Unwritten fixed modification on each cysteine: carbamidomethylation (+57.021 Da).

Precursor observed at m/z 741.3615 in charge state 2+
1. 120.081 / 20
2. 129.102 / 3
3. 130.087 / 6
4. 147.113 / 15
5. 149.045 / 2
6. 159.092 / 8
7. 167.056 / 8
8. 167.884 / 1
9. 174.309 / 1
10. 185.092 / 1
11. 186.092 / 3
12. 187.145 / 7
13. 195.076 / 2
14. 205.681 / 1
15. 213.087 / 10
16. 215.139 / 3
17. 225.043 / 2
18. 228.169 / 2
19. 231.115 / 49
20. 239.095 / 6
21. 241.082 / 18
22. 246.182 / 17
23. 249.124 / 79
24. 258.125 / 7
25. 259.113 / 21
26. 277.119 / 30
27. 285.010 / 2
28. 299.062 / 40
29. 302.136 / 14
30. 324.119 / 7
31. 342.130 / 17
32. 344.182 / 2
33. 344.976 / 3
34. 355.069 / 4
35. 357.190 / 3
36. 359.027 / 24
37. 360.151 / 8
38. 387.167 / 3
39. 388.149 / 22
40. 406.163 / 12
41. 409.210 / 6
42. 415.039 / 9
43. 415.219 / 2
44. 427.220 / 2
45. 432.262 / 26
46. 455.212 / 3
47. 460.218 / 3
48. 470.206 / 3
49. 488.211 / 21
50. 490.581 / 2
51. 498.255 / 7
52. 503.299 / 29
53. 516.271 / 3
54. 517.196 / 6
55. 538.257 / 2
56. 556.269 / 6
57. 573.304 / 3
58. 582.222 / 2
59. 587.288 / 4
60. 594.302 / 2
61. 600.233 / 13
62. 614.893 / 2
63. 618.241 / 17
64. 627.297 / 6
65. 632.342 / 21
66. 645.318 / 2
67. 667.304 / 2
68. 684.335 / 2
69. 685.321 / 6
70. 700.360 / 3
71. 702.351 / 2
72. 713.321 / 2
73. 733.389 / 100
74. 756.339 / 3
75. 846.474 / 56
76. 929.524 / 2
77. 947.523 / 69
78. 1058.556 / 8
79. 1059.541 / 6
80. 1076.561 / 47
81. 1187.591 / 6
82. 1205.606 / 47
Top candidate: EFEETITEAWVK (99%)
Elemental formula: C68H100N14O23
Precursor mass error: -0.1 ppm
Bond coverage: 10 of 11
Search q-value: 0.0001
Protein: DNA repair protein complementing XP-C cells homolog (LOC113508369, A0A7E5X1V4)
Location: 1140-1151
Taxon: Trichoplusia ni
Order taken from the database: E1-F2
Fragment ions: 147.113 [y1 +K], 246.182 [y2 +V], 432.262 [y3 +W], 503.299 [y4 +A], 632.342 [y5 +E], 733.389 [y6 +T], 846.474 [y7 +I], 947.523 [y8 +T], 1076.561 [y9 +E], 1205.606 [y10 +E], 277.119 [b2 +EF], 406.163 [b3 +E], 129.102 [y1-18], 130.087 [y1-17], 228.169 [y2-18], 1058.556 [y9-18], 1059.541 [y9-17], 1187.591 [y10-18], 594.302 [y10-18^2], 388.149 [b3-18], 517.196 [b4-18], 618.241 [b5-18], 249.124 [a2], 187.145 [int TI-28], 215.139 [int TI], 258.125 [int AW], 302.136 [int TEA], 344.182 [int ETI], 357.190 [int AWV], 387.167 [int EAW], 415.219 [int ITEA], 120.081 [imm. F], 159.092 [imm. W]

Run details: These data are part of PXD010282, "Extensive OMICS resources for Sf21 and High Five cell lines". The study's record names Spodoptera frugiperda and Trichoplusia ni. The sample: strain: High Five; material: cells; extract: tryptic peptides, high pH reversed-phase prefractionated; method: MaxQuant Andromeda peak list, HCD FTMS. Peptides were produced with trypsin as the protease. Fragment m/z values are singly charged equivalents where a charge could be assigned, and as recorded otherwise.